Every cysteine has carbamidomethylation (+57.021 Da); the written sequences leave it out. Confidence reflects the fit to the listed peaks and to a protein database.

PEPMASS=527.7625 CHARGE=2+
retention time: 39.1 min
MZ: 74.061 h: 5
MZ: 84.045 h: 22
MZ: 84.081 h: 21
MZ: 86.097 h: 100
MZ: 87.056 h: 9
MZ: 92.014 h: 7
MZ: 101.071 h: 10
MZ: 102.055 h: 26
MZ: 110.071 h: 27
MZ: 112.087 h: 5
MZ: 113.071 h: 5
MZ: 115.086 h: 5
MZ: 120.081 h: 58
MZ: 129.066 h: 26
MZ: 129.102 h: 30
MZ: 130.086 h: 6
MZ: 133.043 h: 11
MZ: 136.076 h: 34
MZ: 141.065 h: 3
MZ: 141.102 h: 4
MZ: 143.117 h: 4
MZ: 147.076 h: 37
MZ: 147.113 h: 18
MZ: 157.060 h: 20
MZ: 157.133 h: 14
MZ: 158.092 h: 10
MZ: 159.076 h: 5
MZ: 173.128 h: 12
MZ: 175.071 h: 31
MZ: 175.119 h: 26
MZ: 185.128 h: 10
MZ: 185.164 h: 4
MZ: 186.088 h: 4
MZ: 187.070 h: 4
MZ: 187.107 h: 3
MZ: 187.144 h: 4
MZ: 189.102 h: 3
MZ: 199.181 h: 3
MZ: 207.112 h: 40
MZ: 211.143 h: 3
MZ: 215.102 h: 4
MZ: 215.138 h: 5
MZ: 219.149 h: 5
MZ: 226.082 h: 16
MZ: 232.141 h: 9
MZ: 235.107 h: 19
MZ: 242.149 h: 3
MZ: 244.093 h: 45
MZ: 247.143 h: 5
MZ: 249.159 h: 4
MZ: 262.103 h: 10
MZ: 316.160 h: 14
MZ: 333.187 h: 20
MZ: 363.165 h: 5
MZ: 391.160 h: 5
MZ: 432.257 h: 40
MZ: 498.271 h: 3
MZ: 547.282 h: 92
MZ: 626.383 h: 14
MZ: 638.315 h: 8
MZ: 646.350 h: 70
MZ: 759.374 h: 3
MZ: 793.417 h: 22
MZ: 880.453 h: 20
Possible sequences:
  SSSFVDVTGR, probability 0.99
Mods: none | Formula: C44H71N13O17 | Theoretical neutral mass: 1053.5091 Da | Mass error: +1.3 ppm | Share of listed intensity explained: 56% | Bonds covered: 8 of 9 | Protein match: Uncharacterized protein (PANT1444_LOCUS4317, A0A7S0E5Z5) | Position in protein: 70-79
Ion assignments: y(1) = 175.119 | y(2) = 232.141 | y(3) = 333.187 | y(4) = 432.257 | y(5) = 547.282 | y(6) = 646.350 | y(7) = 793.417 | y(8) = 880.453 | b(2) = 175.071 | b(3) = 262.103 | y(1)-NH3 = 158.092 | y(3)-NH3 = 316.160 | b(2)-H2O = 157.060 | b(3)-H2O = 244.093 | b(4)-H2O = 391.160 | a(2) = 147.076 | internal-TG-H2O = 141.065 | internal-TG = 159.076 | internal-VD-CO = 187.107 | internal-SF-CO = 207.112 | internal-VD = 215.102 | internal-FV-CO = 219.149 | internal-SF = 235.107 | internal-FV = 247.143 | imm T = 74.061 | imm R-NH3 = 112.087 | imm F = 120.081

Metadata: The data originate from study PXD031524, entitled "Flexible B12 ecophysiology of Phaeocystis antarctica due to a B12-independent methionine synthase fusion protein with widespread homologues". organism=Phaeocystis antarctica. Peptides were generated by digestion with trypsin. Mass spectrometer: Q Exactive.